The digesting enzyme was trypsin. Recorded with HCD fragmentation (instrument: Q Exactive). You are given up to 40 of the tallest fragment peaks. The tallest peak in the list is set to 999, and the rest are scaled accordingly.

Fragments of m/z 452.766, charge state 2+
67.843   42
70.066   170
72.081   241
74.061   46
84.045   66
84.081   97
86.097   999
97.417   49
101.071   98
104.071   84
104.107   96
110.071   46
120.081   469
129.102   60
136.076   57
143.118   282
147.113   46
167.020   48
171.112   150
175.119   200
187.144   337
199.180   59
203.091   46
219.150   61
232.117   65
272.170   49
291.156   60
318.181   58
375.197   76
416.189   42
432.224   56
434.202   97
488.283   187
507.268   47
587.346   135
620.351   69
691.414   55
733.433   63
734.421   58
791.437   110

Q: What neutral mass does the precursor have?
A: Taking the proton mass 1.00728 off the m/z and then multiplying by 2 gives 903.517 Da.

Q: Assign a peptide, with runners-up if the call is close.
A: LGFVLAER
Probability correct: 0.99

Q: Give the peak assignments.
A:
y1 +R 175.12
y3 +AE 375.20
y4 +L 488.28
y5 +V 587.35
y6 +F 734.42
y7 +G 791.44
b2 +LG 171.11
b3 +F 318.18
a2 143.12
imm. V 72.08
imm. E-H2O 84.05
imm. L/I 86.10
imm. F 120.08

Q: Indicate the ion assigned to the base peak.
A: m/z 86.097 is identified as imm. L/I, representing the immonium ion of leucine or isoleucine.

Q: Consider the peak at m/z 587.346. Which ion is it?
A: It is y5 at m/z 587.346: the last 5 residues (VLAER), charge 1+.

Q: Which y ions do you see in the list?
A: y1, y3, y4, y5, y6 and y7.